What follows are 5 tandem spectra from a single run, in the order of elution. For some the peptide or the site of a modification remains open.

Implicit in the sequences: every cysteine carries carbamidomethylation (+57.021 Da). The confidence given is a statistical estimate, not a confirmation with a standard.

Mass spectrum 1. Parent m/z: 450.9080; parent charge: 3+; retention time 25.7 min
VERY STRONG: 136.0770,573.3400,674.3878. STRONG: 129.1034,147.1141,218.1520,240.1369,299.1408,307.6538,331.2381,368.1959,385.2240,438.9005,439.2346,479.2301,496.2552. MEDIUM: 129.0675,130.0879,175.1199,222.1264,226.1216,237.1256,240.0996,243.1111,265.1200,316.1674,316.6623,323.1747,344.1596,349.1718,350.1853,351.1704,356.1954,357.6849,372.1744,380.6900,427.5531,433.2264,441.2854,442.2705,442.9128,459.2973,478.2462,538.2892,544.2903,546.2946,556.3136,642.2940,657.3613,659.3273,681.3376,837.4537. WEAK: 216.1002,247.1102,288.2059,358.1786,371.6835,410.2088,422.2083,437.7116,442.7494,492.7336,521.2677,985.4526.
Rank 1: Q(deam)KQQYTNQLAK (prob. 45%); alternatively QKQQ(deam)YTNQLAK (prob. 45%)
The fragments leave the site open.
Neutral mass: 1349.702 Da
Ions assigned (best match): y1-H2O 129.1034, y1-NH3 130.0879, immonium Y 136.0770, y1 147.1141, int. TN 216.1002, y2 218.1520, int. YT-CO 237.1256, b2-H2O 240.1369, int. NQ 243.1111, int. YT-H2O 247.1102, int. YT 265.1200, y3 331.2381, int. TNQ 344.1596, int. NQL 356.1954, b3-H2O 368.1959, b6-H2O^2+ 380.6900, int. KQQ 385.2240, b7-H2O^2+ 437.7116, y4-H2O 441.2854, y4-NH3 442.2705, y4 459.2973, b4-H2O 496.2552, y9-H2O^2+ 538.2892, y5-NH3 556.3136, y5 573.3400, y6-NH3 657.3613, b5-H2O 659.3273, y6 674.3878, y7 837.4537

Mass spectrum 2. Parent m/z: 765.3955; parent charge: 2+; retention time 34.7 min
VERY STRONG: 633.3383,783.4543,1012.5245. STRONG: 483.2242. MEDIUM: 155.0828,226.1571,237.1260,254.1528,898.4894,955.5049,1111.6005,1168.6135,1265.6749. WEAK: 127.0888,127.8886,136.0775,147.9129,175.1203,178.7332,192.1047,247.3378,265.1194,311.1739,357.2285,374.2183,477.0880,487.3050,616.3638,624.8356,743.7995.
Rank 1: YTPGVGGDPAQLAQR (prob. 99%)
Calculated monoisotopic mass: 1528.7634 Da; Matched intensity: 94%; Cleavages seen: 10 of 14; Neutral mass: 1528.776 Da
Ions assigned: int. PG-CO 127.0888, immonium Y 136.0775, int. PG 155.0828, y1 175.1203, a2 237.1260, int. PGV 254.1528, b2 265.1194, int. PGVG 311.1739, y3 374.2183, int. PGVGGD 483.2242, y4 487.3050, y13-NH3^2+ 624.8356, y13^2+ 633.3383, y7 783.4543, y8 898.4894, y9 955.5049, y10 1012.5245, y11 1111.6005, y12 1168.6135, y13 1265.6749

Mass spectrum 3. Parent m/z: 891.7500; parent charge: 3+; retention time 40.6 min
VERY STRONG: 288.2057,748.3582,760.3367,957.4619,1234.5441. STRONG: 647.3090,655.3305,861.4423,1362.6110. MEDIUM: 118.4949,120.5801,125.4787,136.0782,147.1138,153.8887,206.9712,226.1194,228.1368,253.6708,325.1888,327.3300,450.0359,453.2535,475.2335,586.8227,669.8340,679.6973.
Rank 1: WESQTQPQVQVQDEEITEDDLR (prob. 90%)
Calculated monoisotopic mass: 2672.2202 Da; Matched intensity: 70%; Cleavages seen: 7 of 21; Neutral mass: 2672.228 Da
Ions assigned: int. QP 226.1194, int. QV 228.1368, y2 288.2057, int. PQV 325.1888, int. QPQV 453.2535, y5 647.3090, y6 748.3582, b6 760.3367, y7 861.4423, y16^2+ 957.4619, y10 1234.5441, y11 1362.6110

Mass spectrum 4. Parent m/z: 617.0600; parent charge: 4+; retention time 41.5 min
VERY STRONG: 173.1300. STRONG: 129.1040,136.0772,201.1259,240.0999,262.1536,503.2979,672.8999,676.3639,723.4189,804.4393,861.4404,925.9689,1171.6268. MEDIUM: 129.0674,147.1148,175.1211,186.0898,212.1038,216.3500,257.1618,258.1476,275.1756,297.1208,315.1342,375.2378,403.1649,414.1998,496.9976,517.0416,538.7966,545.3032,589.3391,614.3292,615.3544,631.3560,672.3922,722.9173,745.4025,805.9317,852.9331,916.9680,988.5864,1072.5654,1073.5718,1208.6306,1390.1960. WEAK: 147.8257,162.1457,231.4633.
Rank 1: SIEAN(deam)VENAEVHVQQANQQLSR (prob. 98%)
Calculated monoisotopic mass: 2464.1942 Da; Matched intensity: 50%; Cleavages seen: 11 of 21; Neutral mass: 2464.211 Da
Ions assigned: a2 173.1300, y1 175.1211, int. NA 186.0898, b2 201.1259, y2 262.1536, int. ENA-H2O 297.1208, int. ENA 315.1342, y3 375.2378, int. VENA 414.1998, y4 503.2979, y5-NH3 614.3292, y5 631.3560, y6 745.4025, y15-NH3^2+ 852.9331, y15^2+ 861.4404, y16-H2O^2+ 916.9680, y16^2+ 925.9689, y9 1072.5654, y9 13C 1073.5718, y10 1171.6268

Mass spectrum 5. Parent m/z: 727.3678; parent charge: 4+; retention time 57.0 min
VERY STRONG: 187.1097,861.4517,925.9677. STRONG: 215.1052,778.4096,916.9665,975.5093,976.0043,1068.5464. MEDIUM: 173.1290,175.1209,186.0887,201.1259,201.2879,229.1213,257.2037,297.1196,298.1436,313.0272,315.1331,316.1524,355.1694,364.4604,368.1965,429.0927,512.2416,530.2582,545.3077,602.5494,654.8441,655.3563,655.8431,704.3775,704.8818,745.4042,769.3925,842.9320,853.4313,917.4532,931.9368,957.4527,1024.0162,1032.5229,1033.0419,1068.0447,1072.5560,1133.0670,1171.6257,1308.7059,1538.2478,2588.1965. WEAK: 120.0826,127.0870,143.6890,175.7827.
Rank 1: DVIDSIEANVENAEVHVQQANQQLSR (prob. 90%)
Calculated monoisotopic mass: 2905.4166 Da; Matched intensity: 70%; Cleavages seen: 13 of 25; Neutral mass: 2905.442 Da
Ions assigned: int. SI-CO 173.1290, y1 175.1209, int. AN 186.0887, a2 187.1097, int. SI 201.1259, b2 215.1052, int. ID 229.1213, int. EAN-H2O 297.1196, int. IDS-H2O 298.1436, int. EAN 315.1331, int. IDS 316.1524, b5-H2O 512.2416, b5 530.2582, y11^2+ 654.8441, y12^2+ 704.3775, y12^2+ 13C 704.8818, y6 745.4042, y15^2+ 861.4517, y16-H2O^2+ 916.9665, y16-NH3^2+ 917.4532, y16^2+ 925.9677, b9 957.4527, y17^2+ 975.5093, y17^2+ 13C 976.0043, y18-NH3^2+ 1024.0162, y18^2+ 1032.5229, y19^2+ 1068.0447, y9 1072.5560, y10 1171.6257, y11 1308.7059

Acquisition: Sample from Homo sapiens. Fragmented using HCD.